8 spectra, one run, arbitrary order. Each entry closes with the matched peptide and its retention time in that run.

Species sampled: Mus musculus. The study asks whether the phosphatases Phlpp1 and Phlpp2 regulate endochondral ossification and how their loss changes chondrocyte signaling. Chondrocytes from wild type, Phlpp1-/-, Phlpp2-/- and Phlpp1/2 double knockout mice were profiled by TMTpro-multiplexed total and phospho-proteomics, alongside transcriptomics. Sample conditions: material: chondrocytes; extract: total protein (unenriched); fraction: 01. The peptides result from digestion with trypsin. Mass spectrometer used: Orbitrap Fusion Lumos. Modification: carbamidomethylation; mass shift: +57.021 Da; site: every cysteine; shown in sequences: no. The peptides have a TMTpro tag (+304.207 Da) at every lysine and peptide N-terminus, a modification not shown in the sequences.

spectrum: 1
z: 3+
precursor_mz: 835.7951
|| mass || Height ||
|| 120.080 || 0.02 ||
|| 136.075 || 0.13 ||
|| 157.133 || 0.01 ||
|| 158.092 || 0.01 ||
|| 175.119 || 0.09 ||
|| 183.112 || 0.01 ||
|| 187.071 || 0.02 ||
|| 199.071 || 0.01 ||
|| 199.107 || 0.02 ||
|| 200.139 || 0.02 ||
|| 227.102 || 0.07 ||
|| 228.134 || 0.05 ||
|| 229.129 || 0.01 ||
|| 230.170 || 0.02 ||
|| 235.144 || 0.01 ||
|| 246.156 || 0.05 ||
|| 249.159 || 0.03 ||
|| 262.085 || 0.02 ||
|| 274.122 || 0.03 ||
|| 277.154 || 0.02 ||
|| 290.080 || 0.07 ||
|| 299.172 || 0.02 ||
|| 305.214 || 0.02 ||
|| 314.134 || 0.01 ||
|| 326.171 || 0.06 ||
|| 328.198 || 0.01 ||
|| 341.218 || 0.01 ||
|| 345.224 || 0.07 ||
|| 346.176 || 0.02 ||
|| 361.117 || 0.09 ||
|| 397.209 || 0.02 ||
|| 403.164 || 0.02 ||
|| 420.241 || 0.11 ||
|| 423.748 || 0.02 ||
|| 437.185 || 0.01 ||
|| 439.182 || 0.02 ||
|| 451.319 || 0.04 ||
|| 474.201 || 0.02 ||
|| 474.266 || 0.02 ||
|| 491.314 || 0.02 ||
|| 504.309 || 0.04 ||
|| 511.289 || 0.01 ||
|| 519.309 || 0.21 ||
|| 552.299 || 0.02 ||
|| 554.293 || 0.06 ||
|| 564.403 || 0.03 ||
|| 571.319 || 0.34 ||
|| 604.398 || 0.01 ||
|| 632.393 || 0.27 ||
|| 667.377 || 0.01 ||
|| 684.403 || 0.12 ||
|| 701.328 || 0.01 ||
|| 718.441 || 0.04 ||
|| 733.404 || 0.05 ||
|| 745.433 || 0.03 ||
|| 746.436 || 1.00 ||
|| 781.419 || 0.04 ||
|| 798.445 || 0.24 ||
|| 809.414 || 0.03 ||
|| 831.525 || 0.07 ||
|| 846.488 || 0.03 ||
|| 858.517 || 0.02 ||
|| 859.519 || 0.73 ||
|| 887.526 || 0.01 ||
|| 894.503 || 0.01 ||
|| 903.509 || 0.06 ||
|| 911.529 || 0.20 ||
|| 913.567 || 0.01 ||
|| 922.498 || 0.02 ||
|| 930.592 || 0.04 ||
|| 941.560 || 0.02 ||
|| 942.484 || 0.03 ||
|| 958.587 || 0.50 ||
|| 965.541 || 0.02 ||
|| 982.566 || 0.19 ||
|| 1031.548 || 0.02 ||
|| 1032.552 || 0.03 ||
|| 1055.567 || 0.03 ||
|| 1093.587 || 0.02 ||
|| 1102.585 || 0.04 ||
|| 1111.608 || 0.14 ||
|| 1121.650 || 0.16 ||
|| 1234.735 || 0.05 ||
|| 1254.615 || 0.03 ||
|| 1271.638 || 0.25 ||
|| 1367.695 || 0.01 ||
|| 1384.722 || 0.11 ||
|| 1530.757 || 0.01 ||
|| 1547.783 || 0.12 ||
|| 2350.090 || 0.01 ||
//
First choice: DVLNLVYLCEALNLPEVAR 99%
Peak annotations: 175.12 y1, 246.16 y2, 345.22 y3, 474.27 y4, 571.32 y5, 684.40 y6, 798.45 y7, 911.53 y8, 982.57 y9, 1111.61 y10, 1271.64 y11, 1384.72 y12, 1547.78 y13, 420.24 b1, 519.31 b2, 632.39 b3, 746.44 b4, 859.52 b5, 958.59 b6, 1121.65 b7, 1234.74 b8, 158.09 y1-17, 229.13 y2-17, 328.20 y3-17, 554.29 y5-17, 277.15 y5-18^2+, 667.38 y6-17, 781.42 y7-17, 894.50 y8-17, 965.54 y9-17, 1254.62 y11-17, 1367.70 y12-17, 1530.76 y13-17, 941.56 b6-17, 491.31 a2, 604.40 a3, 718.44 a4, 831.53 a5, 930.59 a6, 199.11 int(PE-28), 200.14 int(LN-28), 227.10 int(PE), 228.13 int(LN), 262.09 int(CE-28), 274.12 int(LC), 290.08 int(CE), 299.17 int(ALN), 326.17 int(PEV), 341.22 int(LNL), 361.12 int(CEA), 397.21 int(PEVA), 403.16 int(LCE), 437.19 int(YLC), 474.20 int(LCEA), 136.08 Y immonium, 305.21 tag ion
tR = 130.2 min

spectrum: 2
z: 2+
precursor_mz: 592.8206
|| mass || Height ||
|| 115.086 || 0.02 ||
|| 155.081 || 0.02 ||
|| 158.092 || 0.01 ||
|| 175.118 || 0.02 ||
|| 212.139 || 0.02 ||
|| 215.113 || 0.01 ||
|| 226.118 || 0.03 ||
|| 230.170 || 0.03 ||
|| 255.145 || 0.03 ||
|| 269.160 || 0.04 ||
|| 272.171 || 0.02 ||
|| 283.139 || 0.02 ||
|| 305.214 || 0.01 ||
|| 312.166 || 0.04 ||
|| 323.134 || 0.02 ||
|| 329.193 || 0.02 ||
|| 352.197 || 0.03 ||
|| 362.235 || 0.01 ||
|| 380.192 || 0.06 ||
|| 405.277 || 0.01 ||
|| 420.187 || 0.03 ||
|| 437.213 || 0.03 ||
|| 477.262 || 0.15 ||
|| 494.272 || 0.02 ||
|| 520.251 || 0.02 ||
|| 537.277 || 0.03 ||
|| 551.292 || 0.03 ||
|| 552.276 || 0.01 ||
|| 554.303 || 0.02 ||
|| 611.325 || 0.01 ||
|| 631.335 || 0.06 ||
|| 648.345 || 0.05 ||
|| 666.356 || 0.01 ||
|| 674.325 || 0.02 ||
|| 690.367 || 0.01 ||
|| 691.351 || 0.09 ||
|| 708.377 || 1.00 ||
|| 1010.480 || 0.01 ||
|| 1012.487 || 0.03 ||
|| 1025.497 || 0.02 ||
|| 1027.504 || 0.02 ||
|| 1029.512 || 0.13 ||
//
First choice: GDPGPQGPR 99%
Peak annotations: 175.12 y1, 272.17 y2, 329.19 y3, 554.30 y5, 611.33 y6, 708.38 y7, 362.24 b1, 477.26 b2, 631.34 b4, 158.09 y1-17, 255.15 y2-17, 312.17 y3-17, 537.28 y5-17, 691.35 y7-17, 155.08 int(PG), 226.12 int(PQ), 283.14 int(GPQ), 380.19 int(PGPQ), 437.21 int(PGPQG), 305.21 tag ion
tR = 26.3 min

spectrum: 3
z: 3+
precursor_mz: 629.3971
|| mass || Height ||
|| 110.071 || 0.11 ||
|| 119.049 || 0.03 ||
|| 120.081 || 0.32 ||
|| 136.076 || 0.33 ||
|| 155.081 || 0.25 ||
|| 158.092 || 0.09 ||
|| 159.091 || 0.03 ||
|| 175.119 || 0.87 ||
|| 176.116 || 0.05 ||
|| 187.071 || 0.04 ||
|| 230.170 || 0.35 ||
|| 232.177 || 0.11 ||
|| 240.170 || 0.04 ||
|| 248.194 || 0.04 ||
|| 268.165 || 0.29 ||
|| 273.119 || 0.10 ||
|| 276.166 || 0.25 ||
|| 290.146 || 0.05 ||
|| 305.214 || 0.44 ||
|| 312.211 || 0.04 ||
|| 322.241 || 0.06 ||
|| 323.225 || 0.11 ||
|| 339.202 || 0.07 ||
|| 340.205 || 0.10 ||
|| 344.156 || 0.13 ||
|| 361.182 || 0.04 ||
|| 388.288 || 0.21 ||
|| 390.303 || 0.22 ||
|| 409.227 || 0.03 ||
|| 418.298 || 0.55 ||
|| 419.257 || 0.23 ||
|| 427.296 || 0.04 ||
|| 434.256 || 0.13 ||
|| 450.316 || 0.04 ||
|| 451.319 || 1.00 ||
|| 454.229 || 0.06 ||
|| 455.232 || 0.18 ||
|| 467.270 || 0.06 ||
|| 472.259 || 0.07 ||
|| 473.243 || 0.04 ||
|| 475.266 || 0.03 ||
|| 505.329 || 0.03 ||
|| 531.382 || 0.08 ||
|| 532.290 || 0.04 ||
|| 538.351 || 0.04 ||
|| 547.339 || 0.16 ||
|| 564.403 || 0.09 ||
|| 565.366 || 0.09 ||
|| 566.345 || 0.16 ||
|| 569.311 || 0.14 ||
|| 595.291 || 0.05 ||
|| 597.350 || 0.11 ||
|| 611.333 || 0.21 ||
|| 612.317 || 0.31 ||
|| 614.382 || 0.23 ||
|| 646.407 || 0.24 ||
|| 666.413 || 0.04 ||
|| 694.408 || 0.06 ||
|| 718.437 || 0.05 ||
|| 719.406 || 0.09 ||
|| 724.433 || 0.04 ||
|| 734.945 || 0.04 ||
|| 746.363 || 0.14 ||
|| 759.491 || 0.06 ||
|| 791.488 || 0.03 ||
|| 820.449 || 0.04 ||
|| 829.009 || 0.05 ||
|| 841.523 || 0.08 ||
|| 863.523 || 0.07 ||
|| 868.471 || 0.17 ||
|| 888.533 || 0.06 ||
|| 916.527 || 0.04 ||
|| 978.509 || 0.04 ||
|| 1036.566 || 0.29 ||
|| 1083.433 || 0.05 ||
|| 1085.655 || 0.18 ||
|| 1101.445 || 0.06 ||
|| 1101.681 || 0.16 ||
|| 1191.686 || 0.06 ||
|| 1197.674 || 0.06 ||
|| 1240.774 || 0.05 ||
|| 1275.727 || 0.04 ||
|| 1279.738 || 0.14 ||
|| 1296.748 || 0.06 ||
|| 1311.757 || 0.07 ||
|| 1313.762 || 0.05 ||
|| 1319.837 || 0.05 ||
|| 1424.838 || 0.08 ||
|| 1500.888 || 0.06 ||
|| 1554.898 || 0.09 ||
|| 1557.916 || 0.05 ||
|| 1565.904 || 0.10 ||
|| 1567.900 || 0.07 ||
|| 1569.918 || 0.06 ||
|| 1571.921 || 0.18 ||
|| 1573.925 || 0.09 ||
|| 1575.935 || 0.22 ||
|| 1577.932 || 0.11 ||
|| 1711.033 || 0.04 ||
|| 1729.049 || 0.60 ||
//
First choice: ILDLEKDK 99%
Peak annotations: 451.32 y1, 566.35 y2, 1240.77 y5, 734.95 y7^2+, 418.30 b1, 531.38 b2, 646.41 b3, 759.49 b4, 888.53 b5, 718.44 b7^2+, 390.30 a1, 305.21 tag ion
tR = 85.4 min

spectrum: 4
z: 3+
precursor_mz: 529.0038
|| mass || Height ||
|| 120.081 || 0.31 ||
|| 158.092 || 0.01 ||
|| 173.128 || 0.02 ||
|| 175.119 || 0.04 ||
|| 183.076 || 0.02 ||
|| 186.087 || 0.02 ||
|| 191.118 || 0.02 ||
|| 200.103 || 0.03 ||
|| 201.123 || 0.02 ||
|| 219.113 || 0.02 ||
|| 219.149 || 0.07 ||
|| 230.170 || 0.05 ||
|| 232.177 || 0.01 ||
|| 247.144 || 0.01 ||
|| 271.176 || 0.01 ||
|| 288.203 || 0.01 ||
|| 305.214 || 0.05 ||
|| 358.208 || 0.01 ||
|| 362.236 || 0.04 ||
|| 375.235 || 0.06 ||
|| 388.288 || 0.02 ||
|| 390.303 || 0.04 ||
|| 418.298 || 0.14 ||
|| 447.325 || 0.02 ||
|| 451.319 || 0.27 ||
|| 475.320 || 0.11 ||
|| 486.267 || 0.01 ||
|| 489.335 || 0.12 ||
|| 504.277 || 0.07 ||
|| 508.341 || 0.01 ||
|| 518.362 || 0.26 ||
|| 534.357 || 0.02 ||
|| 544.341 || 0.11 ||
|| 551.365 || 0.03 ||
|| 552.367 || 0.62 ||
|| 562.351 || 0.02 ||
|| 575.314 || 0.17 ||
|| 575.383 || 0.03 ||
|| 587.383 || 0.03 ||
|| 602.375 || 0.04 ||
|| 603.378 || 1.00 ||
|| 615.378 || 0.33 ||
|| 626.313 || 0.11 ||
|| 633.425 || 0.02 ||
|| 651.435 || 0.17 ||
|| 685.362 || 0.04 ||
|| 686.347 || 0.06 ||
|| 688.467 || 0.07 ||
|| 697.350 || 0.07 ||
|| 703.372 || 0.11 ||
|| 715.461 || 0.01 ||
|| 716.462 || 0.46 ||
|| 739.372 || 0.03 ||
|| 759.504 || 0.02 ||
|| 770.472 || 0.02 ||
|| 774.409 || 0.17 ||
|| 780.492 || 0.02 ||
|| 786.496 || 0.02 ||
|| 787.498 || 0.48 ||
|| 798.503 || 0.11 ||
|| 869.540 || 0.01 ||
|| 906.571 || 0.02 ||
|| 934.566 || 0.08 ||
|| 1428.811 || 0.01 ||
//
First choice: IANLAFVTK 99%
Peak annotations: 451.32 y1, 552.37 y2, 651.44 y3, 798.50 y4, 869.54 y5, 418.30 b1, 489.34 b2, 603.38 b3, 716.46 b4, 787.50 b5, 934.57 b6, 534.36 y2-18, 633.43 y3-18, 780.49 y4-18, 770.47 b5-17, 390.30 a1, 575.38 a3, 688.47 a4, 759.50 a5, 906.57 a6, 158.09 int(AN-28), 173.13 int(VT-28), 186.09 int(AN), 191.12 int(AF-28), 201.12 int(VT), 219.11 int(AF), 219.15 int(FV-28), 247.14 int(FV), 120.08 F immonium, 305.21 tag ion
tR = 101.7 min

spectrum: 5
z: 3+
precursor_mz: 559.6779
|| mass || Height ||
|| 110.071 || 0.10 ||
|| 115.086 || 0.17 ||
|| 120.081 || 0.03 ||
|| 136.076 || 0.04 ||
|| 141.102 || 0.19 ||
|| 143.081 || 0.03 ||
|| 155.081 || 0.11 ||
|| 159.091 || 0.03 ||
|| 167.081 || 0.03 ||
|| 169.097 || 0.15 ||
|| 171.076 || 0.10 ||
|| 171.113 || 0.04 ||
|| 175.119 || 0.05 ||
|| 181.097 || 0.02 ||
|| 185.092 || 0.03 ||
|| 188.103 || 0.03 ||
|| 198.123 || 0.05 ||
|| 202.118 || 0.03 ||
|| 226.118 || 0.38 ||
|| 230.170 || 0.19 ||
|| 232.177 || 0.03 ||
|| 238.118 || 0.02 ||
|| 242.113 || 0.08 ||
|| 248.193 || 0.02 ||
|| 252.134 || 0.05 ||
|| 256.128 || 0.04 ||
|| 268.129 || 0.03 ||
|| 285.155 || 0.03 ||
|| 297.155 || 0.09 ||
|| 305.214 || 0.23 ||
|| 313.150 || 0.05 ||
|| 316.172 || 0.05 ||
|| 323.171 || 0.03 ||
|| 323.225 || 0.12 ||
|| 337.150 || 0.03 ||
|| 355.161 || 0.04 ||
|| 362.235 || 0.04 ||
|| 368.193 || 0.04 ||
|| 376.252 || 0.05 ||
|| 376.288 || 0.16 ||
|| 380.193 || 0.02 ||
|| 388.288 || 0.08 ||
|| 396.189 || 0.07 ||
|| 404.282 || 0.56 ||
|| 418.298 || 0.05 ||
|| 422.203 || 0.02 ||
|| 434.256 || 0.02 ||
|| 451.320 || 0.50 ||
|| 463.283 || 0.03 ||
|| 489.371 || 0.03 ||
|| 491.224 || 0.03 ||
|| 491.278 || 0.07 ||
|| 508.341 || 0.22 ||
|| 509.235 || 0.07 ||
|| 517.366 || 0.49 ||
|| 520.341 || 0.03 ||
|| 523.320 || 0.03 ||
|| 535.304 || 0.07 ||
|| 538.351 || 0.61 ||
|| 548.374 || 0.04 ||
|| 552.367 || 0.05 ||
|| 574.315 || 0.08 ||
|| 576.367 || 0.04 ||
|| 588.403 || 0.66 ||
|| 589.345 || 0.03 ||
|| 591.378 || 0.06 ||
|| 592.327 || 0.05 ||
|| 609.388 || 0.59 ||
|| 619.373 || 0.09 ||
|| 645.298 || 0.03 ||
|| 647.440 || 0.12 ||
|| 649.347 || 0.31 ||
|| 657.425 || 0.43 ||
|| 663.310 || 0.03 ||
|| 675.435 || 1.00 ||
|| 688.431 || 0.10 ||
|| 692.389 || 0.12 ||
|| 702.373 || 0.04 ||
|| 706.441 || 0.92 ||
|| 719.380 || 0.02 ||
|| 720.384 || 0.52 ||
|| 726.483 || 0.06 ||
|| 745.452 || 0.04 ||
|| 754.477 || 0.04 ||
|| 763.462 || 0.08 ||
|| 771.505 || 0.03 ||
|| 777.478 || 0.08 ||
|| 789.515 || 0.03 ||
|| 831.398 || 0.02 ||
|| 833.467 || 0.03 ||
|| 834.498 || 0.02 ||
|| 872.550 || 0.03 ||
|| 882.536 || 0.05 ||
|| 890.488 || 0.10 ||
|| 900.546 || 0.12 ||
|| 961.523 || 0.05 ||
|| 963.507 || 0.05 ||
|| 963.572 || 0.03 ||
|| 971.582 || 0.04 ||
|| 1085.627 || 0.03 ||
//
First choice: VIASPQAPASK 99%
Peak annotations: 451.32 y1, 538.35 y2, 609.39 y3, 706.44 y4, 777.48 y5, 404.28 b1, 517.37 b2, 588.40 b3, 675.44 b4, 900.55 b6, 971.58 b7, 520.34 y2-18, 591.38 y3-18, 688.43 y4-18, 657.43 b4-18, 754.48 b5-18, 882.54 b6-18, 376.29 a1, 489.37 a2, 647.44 a4, 872.55 a6, 141.10 int(AP-28), 167.08 int(SP-18), 169.10 int(AP), 185.09 int(SP), 198.12 int(PQ-28), 226.12 int(PQ), 238.12 int(ASP-18), 256.13 int(ASP), 297.16 int(PQA), 313.15 int(SPQ), 368.19 int(QAPA), 305.21 tag ion
tR = 63.7 min

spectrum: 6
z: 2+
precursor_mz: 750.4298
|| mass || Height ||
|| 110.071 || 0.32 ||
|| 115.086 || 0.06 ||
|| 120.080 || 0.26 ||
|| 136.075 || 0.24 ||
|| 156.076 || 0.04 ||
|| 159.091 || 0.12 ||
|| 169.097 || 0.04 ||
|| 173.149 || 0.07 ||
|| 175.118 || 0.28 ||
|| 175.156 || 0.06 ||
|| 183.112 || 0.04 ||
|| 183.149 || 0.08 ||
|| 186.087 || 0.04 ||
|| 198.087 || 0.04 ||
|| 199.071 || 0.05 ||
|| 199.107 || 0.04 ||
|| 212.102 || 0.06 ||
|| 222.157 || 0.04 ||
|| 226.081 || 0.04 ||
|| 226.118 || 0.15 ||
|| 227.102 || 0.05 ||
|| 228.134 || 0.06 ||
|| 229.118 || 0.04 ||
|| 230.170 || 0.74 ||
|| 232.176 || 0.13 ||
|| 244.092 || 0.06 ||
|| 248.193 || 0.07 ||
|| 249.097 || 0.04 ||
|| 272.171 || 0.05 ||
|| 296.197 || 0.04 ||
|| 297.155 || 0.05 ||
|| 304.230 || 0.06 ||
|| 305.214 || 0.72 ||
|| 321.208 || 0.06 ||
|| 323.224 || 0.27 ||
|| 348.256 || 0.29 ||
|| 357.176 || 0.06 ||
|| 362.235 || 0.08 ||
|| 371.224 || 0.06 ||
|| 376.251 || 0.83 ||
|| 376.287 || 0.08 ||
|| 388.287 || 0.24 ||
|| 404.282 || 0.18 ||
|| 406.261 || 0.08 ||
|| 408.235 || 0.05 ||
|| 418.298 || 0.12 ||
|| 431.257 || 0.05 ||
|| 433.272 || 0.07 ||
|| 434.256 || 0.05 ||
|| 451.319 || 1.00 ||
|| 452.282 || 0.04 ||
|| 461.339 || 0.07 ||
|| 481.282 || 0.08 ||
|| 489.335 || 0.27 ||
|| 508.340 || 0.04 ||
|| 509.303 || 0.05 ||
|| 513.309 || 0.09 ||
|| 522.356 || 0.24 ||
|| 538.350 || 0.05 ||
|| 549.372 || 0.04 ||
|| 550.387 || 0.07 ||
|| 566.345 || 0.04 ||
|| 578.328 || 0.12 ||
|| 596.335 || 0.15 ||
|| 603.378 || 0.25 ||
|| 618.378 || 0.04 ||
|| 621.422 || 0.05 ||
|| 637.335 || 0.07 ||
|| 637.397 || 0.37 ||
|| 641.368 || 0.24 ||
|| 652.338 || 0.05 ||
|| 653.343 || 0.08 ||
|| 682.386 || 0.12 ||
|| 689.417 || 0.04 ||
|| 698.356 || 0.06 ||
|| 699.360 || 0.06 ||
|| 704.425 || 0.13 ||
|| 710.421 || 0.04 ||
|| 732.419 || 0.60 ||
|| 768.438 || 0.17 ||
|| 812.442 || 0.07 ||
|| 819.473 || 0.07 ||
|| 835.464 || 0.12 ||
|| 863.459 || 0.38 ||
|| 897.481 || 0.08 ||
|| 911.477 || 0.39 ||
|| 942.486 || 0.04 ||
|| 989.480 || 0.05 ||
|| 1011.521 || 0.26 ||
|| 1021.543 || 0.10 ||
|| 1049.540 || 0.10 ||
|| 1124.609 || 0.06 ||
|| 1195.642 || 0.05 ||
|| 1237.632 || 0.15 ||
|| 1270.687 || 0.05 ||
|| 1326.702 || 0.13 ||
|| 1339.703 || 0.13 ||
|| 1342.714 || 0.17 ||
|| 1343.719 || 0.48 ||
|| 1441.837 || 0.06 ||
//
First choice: ALNEMWK 99%
Peak annotations: 451.32 y1, 637.40 y2, 768.44 y3, 897.48 y4, 1011.52 y5, 1124.61 y6, 376.25 b1, 489.34 b2, 603.38 b3, 732.42 b4, 863.46 b5, 1049.54 b6, 348.26 a1, 461.34 a2, 704.43 a4, 835.46 a5, 1021.54 a6, 357.18 int(LNE), 159.09 W immonium, 305.21 tag ion
tR = 87.2 min

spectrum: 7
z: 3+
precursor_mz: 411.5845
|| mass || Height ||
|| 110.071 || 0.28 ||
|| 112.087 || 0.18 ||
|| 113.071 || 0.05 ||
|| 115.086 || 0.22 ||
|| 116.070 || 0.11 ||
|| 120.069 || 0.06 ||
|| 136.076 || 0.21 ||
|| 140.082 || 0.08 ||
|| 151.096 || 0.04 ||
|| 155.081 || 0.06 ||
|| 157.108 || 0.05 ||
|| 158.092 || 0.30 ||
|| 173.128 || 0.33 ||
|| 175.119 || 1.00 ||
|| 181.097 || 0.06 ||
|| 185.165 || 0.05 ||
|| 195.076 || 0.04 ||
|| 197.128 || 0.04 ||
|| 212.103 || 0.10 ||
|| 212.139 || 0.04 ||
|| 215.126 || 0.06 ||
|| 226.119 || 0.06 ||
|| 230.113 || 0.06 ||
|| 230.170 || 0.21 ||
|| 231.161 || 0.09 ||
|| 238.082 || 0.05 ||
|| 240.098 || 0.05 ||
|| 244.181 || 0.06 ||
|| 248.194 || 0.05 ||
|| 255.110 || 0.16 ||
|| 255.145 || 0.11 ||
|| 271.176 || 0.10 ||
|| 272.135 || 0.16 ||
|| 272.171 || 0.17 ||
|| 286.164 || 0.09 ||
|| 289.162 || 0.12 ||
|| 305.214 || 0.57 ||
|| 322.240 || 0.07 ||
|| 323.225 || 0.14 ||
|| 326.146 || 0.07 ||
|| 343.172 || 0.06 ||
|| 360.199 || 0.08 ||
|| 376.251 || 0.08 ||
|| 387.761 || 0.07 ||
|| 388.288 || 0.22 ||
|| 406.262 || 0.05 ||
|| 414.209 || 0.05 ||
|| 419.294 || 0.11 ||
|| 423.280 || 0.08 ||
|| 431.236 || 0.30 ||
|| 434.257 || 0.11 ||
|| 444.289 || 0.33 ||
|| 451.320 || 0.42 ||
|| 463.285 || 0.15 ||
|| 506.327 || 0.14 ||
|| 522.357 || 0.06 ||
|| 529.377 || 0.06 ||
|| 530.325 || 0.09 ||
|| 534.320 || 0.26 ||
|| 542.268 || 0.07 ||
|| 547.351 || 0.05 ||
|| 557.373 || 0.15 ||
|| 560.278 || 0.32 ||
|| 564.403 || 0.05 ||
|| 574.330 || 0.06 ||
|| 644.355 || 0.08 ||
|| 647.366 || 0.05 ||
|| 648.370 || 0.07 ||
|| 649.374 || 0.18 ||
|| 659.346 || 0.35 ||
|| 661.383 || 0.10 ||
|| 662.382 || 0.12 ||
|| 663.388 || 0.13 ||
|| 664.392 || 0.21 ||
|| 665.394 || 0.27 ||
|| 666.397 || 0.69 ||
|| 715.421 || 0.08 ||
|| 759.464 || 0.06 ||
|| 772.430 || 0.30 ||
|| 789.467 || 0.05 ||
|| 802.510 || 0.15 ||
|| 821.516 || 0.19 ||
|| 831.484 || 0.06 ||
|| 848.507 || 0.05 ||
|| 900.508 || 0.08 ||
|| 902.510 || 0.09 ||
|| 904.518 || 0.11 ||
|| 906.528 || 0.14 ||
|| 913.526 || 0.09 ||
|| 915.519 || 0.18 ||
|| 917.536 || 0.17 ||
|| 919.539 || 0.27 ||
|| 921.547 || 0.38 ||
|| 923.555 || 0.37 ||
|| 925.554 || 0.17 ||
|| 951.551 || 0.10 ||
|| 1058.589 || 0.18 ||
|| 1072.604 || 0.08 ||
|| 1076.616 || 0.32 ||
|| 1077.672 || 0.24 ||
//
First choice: RIVEAANR 99%
Peak annotations: 175.12 y1, 289.16 y2, 360.20 y3, 431.24 y4, 560.28 y5, 659.35 y6, 772.43 y7, 231.16 b1^2+, 802.51 b4, 157.11 y1-18, 158.09 y1-17, 272.14 y2-17, 343.17 y3-17, 414.21 y4-17, 542.27 y5-18, 557.37 b2-17, 112.09 R-17 immonium, 305.21 tag ion
tR = 31.8 min

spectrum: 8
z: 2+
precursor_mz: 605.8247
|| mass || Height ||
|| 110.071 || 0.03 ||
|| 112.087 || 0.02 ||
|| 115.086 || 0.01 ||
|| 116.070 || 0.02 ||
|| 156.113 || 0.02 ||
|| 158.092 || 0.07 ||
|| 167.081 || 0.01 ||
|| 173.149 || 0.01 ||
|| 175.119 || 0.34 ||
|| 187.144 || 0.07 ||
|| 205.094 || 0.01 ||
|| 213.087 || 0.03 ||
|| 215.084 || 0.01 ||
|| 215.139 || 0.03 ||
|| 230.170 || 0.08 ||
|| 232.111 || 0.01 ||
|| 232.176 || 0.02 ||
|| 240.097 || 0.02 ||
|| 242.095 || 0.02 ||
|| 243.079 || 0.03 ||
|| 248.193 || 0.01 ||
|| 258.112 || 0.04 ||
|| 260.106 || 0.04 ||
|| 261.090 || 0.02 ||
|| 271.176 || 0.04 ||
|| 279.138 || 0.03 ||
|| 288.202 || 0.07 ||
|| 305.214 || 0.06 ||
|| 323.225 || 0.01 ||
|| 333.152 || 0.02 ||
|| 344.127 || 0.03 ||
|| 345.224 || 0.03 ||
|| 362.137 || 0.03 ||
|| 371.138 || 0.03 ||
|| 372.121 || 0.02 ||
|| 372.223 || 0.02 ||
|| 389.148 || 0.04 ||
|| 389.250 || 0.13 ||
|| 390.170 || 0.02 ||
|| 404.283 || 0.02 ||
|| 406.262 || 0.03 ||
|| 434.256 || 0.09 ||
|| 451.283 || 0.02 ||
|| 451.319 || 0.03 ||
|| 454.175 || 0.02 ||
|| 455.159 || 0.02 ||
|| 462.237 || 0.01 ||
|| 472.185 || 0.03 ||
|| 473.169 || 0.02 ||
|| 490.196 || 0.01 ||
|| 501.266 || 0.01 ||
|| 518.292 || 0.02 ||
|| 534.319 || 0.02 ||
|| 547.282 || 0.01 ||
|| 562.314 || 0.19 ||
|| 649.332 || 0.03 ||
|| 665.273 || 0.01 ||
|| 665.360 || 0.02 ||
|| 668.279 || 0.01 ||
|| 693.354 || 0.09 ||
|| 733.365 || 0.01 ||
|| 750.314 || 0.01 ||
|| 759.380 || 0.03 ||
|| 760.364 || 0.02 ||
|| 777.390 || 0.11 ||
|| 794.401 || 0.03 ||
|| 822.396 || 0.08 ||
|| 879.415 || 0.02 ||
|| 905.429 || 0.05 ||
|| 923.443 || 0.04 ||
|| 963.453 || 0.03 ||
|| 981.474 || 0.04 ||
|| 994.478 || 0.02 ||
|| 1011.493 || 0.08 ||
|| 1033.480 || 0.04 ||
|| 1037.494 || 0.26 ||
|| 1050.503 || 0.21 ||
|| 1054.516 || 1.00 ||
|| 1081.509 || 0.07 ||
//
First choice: EQMETIR 99%
Peak annotations: 175.12 y1, 288.20 y2, 389.25 y3, 518.29 y4, 649.33 y5, 777.39 y6, 434.26 b1, 562.31 b2, 693.35 b3, 822.40 b4, 923.44 b5, 158.09 y1-17, 271.18 y2-17, 372.22 y3-17, 501.27 y4-17, 759.38 y6-18, 760.36 y6-17, 905.43 b5-18, 406.26 a1, 534.32 a2, 665.36 a3, 794.40 a4, 344.13 int(MET-18), 362.14 int(MET), 371.14 int(QME-18), 389.15 int(QME), 490.20 int(QMET), 112.09 R-17 immonium, 305.21 tag ion
tR = 43.0 min